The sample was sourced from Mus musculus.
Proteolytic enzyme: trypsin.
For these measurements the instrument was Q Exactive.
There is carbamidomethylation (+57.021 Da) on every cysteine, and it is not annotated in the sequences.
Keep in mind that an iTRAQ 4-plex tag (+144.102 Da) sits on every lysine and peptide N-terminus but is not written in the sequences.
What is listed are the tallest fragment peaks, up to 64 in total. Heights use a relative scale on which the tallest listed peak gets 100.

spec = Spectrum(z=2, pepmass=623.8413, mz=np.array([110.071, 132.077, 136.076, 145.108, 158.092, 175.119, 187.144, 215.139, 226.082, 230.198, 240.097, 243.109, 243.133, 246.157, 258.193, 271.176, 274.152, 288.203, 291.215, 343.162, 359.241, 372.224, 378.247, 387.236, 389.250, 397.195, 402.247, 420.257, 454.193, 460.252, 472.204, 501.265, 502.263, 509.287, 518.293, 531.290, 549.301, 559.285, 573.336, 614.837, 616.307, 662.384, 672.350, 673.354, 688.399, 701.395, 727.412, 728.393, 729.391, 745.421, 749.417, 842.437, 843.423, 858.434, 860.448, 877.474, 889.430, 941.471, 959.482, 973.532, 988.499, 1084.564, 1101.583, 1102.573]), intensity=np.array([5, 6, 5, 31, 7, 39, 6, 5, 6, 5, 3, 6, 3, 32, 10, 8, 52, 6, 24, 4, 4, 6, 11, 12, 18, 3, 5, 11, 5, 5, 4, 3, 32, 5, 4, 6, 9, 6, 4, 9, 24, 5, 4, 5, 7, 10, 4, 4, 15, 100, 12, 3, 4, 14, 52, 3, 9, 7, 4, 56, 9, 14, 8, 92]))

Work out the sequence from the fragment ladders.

Precursor: m/z 623.8413; charge: 2+; neutral mass: 1245.668 Da.

y series from the C-terminal end, starting value H2O + H+ (19.018):
y1 175.119: +156.101 = R
y2 288.203: +113.084 = L/I
y3 389.250: +101.047 = T
y4 518.293: +129.043 = E
y6 688.399: +170.106 = a gap that could be A + V, or G + L/I
y7 745.421: +57.022 = G
y8 860.448: +115.027 = D
y9 973.532: +113.084 = L/I
From the final y ion to the full peptide (MH+): 273.14 = E with the terminal +144.10

b series, N-terminal end first, starting from the mass of a proton (1.007):
b1 274.152: +273.145 = E with the terminal +144.10
b2 387.236: +113.084 = L/I
b3 502.263: +115.027 = D
b4 559.285: +57.022 = G
b5 616.307: +57.022 = G
b6 729.391: +113.084 = L/I
b7 858.434: +129.043 = E
b8 959.482: +101.048 = T
From the end of the b ladder to the whole peptide (MH+, less water): 269.18 = a gap that could be L/I + R

Peptide matched to the spectrum: EIDGGLETLR, computed mass 1245.669 Da. Caveat: nothing in these steps tells L from I.

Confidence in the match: 99%
Marked peaks:
145.108  tag ion
158.092  y_1-NH3
175.119  y_1
187.144  int. TL-CO
215.139  int. TL
243.133  int. LE
246.157  a_1
271.176  y_2-NH3
274.152  b_1
288.203  y_2
343.162  int. IDGG
359.241  a_2
372.224  y_3-NH3
387.236  b_2
389.250  y_3
501.265  y_4-NH3
502.263  b_3
518.293  y_4
531.290  a_4
559.285  b_4
614.837  precursor-H2O++
616.307  b_5
688.399  y_6
701.395  a_6
727.412  y_7-H2O
728.393  y_7-NH3
729.391  b_6
745.421  y_7
842.437  y_8-H2O
843.423  y_8-NH3
858.434  b_7
860.448  y_8
941.471  b_8-H2O
959.482  b_8
973.532  y_9